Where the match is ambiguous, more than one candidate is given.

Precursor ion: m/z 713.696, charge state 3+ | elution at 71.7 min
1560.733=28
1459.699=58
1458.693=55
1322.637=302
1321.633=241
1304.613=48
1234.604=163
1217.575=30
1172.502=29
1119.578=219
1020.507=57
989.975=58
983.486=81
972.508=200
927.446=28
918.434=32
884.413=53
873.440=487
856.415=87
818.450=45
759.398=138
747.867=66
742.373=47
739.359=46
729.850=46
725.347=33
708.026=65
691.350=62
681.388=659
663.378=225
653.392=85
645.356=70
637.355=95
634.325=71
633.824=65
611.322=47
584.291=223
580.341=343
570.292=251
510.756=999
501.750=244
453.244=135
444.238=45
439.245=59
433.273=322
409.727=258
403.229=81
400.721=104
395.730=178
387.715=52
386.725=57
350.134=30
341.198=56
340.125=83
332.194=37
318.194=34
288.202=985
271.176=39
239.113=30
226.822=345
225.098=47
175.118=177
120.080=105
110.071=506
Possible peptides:
  [TMTpro]-QFTHSDFVNNLEDLR | 0.99
Mods: a TMTpro tag on the N-terminus | Formula: C88[13C]7H144N24[15N]2O30 | Theoretical neutral mass: 2138.0717 Da | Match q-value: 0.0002 | Protein match: Signal transduction protein (Bd1971, Q6MLN6) | Position in protein: 250-264 | Species: Bdellovibrio bacteriovorus
What each peak is: 175.118 -> y1, 288.202 -> y2, 403.229 -> y3, 645.356 -> y5, 759.398 -> y6, 873.440 -> y7, 972.508 -> y8, 1119.578 -> y9, 1234.604 -> y10, 1321.633 -> y11, 1458.693 -> y12, 729.850 -> y12++, 433.273 -> b1, 580.341 -> b2, 681.388 -> b3, 818.450 -> b4, 409.727 -> b4++, 453.244 -> b5++, 1020.507 -> b6, 510.756 -> b6++, 584.291 -> b7++, 633.824 -> b8++, 747.867 -> b10++, 271.176 -> y2-NH3, 742.373 -> y6-NH3, 856.415 -> y7-NH3, 1217.575 -> y10-NH3, 1304.613 -> y11-NH3, 663.378 -> b3-H2O, 400.721 -> b4-H2O++, 444.238 -> b5-H2O++, 501.750 -> b6-H2O++, 739.359 -> b10-NH3++, 653.392 -> a3, 708.026 -> parent-NH3+++, 225.098 -> internal HS, 239.113 -> internal TH, 340.125 -> internal HSD, 350.134 -> internal SDF, 110.071 -> imm(H), 120.080 -> imm(F), 634.325 -> b8++ 13C, 1322.637 -> y11 13C, 1459.699 -> y12 13C

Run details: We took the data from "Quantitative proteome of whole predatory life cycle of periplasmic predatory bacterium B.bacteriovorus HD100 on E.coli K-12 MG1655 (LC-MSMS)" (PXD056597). Taxonomy: Bdellovibrio bacteriovorus HD100. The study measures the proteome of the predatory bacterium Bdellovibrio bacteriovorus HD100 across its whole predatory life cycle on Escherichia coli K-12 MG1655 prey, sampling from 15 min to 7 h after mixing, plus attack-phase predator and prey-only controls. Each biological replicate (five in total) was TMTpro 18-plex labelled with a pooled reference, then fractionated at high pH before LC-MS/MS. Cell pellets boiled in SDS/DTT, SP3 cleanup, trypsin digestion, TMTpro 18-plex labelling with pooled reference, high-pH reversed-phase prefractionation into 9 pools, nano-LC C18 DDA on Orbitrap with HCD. Conditions of this sample: strain: HD100 and K-12 MG1655; material: cell pellet; genotype: wild type; medium: Ca/HEPES buffer. Protein digestion was performed with trypsin. Measurements were performed with Orbitrap Fusion Lumos as the instrument.